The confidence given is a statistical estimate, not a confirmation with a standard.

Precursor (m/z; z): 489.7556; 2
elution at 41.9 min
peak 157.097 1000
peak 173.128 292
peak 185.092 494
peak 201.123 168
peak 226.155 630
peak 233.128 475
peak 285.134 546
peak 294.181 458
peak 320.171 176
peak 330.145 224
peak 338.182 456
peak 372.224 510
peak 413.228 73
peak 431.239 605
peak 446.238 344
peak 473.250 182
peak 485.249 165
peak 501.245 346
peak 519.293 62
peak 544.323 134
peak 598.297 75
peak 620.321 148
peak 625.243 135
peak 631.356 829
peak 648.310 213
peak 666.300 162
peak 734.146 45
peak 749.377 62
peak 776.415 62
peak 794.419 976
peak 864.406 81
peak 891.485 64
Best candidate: SPYSIHFK 99%
Elemental formula: C47H67N11O12 | Calculated monoisotopic mass: 977.4971 Da | Mass error: -0.4 ppm | Matched intensity: 73% | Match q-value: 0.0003 | Neutral mass: 977.497 Da
Fragment ions:
m/z 157.097: a2
m/z 794.419: y6
m/z 631.356: y5
m/z 431.239: y3
m/z 285.134: internal-HF
m/z 185.092: b2
m/z 294.181: y2
m/z 338.182: internal-SIH
m/z 501.245: internal-YSIH
m/z 446.238: y7++
m/z 173.128: internal-SI-CO
m/z 330.145: b3-H2O
m/z 320.171: internal-SIH-H2O
m/z 201.123: internal-SI
m/z 485.249: internal-SIHF
m/z 544.323: y4
m/z 598.297: internal-PYSIH
m/z 413.228: y3-H2O
m/z 776.415: y6-H2O

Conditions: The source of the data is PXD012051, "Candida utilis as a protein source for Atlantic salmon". The biological source of the sample is Salmo salar. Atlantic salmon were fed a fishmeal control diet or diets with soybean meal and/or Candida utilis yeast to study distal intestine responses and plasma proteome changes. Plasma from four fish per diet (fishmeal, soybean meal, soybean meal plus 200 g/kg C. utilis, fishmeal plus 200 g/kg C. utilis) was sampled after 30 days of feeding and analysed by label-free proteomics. Conditions of this sample: material: blood plasma. Proteolysis: trypsin. For these measurements the instrument was Q Exactive.